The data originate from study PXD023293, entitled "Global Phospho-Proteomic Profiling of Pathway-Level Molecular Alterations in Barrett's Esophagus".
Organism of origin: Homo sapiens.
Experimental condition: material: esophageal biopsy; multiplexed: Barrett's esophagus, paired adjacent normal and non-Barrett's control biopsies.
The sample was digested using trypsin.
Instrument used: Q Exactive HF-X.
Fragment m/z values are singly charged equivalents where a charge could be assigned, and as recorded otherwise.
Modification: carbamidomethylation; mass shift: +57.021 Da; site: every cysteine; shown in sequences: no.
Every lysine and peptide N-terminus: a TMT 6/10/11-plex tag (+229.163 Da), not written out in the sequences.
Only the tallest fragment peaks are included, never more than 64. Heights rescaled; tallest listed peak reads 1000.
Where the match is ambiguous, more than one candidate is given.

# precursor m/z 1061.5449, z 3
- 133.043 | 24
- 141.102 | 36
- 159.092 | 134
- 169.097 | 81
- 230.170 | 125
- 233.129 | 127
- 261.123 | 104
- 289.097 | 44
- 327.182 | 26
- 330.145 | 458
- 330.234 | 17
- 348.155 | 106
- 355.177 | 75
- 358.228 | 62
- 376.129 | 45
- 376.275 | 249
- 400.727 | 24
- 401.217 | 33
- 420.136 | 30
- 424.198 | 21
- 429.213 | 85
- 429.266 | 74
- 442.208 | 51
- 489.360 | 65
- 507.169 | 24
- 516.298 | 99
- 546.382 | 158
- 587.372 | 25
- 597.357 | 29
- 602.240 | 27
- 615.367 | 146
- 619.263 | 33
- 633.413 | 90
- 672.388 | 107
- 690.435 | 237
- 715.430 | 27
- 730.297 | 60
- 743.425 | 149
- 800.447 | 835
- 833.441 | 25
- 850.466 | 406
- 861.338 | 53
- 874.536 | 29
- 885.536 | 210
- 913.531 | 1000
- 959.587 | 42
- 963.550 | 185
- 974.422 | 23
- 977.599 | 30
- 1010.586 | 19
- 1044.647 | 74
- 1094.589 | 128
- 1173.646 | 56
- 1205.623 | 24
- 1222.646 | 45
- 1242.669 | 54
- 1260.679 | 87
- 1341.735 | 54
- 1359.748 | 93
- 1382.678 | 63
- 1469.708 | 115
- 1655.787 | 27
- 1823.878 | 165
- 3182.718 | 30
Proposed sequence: QASVGAGIPYSVPAWSCQMICGSGLK
Estimated probability: 0.99
Calculated mass: 3181.6128 Da; Mass error: +0.0 ppm; Share of listed intensity explained: 93%; From protein: Acetyl-CoA acetyltransferase, cytosolic (ACAT2, Q9BWD1); Location: 72-97; Taxon: Homo sapiens; Measured neutral mass: 3181.613 Da
Ions assigned: [(133.043, "C(cam) immonium"), (141.102, "int(PA-CO)"), (159.092, "W immonium"), (169.097, "int(PA)"), (230.170, "whole tag"), (233.129, "int(PY-CO)"), (261.123, "int(PY)"), (289.097, "int(CQ)"), (330.145, "int(PYS-H2O)"), (330.234, "a(1)"), (348.155, "int(PYS)"), (355.177, "int(PAW)"), (358.228, "b(1)"), (376.129, "int(SCQ)"), (376.275, "y(1)"), (420.136, "int(CQM)"), (429.266, "b(2)"), (442.208, "int(PAWS)"), (489.360, "y(2)"), (507.169, "int(SCQM)"), (516.298, "b(3)"), (546.382, "y(3)"), (587.372, "a(4)"), (597.357, "b(4)-H2O"), (602.240, "int(PAWSC)"), (615.367, "b(4)"), (633.413, "y(4)"), (672.388, "b(5)"), (690.435, "y(5)"), (715.430, "a(6)"), (730.297, "int(PAWSCQ)"), (743.425, "b(6)"), (800.447, "b(7)"), (833.441, "y(6)-NH3"), (850.466, "y(6)"), (885.536, "a(8)"), (913.531, "b(8)"), (963.550, "y(7)"), (1010.586, "b(9)"), (1094.589, "y(8)"), (1173.646, "b(10)"), (1205.623, "y(9)-NH3"), (1222.646, "y(9)"), (1242.669, "b(11)-H2O"), (1260.679, "b(11)"), (1341.735, "b(12)-H2O"), (1359.748, "b(12)"), (1382.678, "y(10)"), (1469.708, "y(11)"), (1655.787, "y(12)"), (1823.878, "y(14)")]